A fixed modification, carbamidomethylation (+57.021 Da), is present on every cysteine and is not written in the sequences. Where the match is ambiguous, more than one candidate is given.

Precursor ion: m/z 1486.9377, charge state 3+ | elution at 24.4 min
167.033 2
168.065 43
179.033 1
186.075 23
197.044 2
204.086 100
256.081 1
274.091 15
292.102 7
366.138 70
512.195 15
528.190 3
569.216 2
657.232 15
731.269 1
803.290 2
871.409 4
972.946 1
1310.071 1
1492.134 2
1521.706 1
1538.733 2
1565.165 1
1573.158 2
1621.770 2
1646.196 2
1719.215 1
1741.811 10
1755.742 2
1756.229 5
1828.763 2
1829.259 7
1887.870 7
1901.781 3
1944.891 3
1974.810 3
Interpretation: no confident match
Precursor neutral mass: 4457.791 Da

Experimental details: For digestion, trypsin was used. Fragmentation method: HCD.